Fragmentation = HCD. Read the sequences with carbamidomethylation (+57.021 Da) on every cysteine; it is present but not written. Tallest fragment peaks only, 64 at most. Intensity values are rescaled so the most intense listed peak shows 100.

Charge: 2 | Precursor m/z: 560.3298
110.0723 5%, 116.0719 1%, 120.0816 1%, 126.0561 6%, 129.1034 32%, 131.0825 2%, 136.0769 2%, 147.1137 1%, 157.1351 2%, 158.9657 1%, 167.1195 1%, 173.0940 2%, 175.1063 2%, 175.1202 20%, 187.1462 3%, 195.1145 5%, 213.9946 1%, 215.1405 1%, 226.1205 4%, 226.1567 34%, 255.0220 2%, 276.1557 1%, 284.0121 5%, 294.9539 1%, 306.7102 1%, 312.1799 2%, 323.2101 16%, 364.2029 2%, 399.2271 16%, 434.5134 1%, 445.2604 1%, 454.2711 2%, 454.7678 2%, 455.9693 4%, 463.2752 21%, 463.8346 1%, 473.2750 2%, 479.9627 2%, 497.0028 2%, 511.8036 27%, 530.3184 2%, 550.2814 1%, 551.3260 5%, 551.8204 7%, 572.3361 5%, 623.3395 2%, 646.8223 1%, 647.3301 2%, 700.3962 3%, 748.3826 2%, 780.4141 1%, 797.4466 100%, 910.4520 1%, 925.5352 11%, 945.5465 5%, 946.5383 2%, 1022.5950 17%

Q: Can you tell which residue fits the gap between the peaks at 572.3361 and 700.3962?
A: A residue mass of 128.0586, that of glutamine (Q), matches the observed gap of 128.0601.

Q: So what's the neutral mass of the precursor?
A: It comes to 1118.645 Da, via (m/z − 1.00728) × 2.

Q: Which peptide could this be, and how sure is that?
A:
1. PPKPQFLHR (prob. 99%)

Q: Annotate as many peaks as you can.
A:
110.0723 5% [imm H], 116.0719 1% [unassigned], 120.0816 1% [imm F], 126.0561 6% [unassigned], 129.1034 32% [unassigned], 131.0825 2% [unassigned], 136.0769 2% [unassigned], 147.1137 1% [unassigned], 157.1351 2% [unassigned], 158.9657 1% [unassigned], 167.1195 1% [a2], 173.0940 2% [unassigned], 175.1063 2% [unassigned], 175.1202 20% [y1], 187.1462 3% [unassigned], 195.1145 5% [b2], 213.9946 1% [unassigned], 215.1405 1% [unassigned], 226.1205 4% [int PQ], 226.1567 34% [int PK], 255.0220 2% [unassigned], 276.1557 1% [unassigned], 284.0121 5% [unassigned], 294.9539 1% [unassigned], 306.7102 1% [unassigned], 312.1799 2% [y2], 323.2101 16% [b3], 364.2029 2% [unassigned], 399.2271 16% [y6++], 434.5134 1% [unassigned], 445.2604 1% [unassigned], 454.2711 2% [unassigned], 454.7678 2% [y7-NH3++], 455.9693 4% [unassigned], 463.2752 21% [y7++], 463.8346 1% [unassigned], 473.2750 2% [b8++], 479.9627 2% [unassigned], 497.0028 2% [unassigned], 511.8036 27% [y8++], 530.3184 2% [b5-H2O], 550.2814 1% [unassigned], 551.3260 5% [parent-H2O++], 551.8204 7% [parent-NH3++], 572.3361 5% [y4], 623.3395 2% [unassigned], 646.8223 1% [unassigned], 647.3301 2% [unassigned], 700.3962 3% [y5], 748.3826 2% [unassigned], 780.4141 1% [y6-NH3], 797.4466 100% [y6], 910.4520 1% [unassigned], 925.5352 11% [y7], 945.5465 5% [b8], 946.5383 2% [unassigned], 1022.5950 17% [y8]

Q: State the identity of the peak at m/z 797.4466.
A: Ion: y6. m/z: 797.4466. Corresponds to the last 6 residues (PQFLHR), charge 1+.